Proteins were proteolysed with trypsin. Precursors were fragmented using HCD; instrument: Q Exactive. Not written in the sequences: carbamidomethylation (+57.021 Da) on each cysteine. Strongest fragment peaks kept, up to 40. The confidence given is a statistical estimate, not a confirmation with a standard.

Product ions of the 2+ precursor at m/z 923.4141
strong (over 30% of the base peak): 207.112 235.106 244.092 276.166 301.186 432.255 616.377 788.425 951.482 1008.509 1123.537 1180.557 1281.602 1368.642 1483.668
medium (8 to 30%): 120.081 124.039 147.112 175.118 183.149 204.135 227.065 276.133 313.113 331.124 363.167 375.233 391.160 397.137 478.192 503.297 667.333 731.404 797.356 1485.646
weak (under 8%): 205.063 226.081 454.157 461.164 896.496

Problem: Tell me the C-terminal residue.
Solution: Arginine, i.e. R.

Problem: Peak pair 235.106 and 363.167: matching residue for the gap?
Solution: The difference is 128.061, which corresponds to glutamine (Q), residue mass 128.059.

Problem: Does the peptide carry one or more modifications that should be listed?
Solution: Yes. Present: deamidation on N8.

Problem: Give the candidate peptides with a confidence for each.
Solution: SFQDSTGN[+0.9840]GYGDLAGVTR, very strong

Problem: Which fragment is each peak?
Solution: 120.081 -> imm. F | 175.118 -> y_1 | 207.112 -> a_2 | 235.106 -> b_2 | 244.092 -> internal-QD | 276.133 -> internal-FQ | 276.166 -> y_2 | 313.113 -> internal-QDS-H2O | 331.124 -> internal-QDS | 363.167 -> b_3 | 375.233 -> y_3 | 391.160 -> internal-FQD | 432.255 -> y_4 | 461.164 -> b_4-NH3 | 478.192 -> b_4 | 503.297 -> y_5 | 616.377 -> y_6 | 731.404 -> y_7 | 788.425 -> y_8 | 797.356 -> y_16-H2O(2+) | 951.482 -> y_9 | 1008.509 -> y_10 | 1123.537 -> y_11 | 1180.557 -> y_12 | 1281.602 -> y_13 | 1368.642 -> y_14 | 1483.668 -> y_15

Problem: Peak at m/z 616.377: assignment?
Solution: m/z 616.377 represents y_6, namely the last 6 residues (LAGVTR), charge 1+.

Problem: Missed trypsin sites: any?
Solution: Count: 0.

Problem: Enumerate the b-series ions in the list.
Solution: b2, b3 and b4.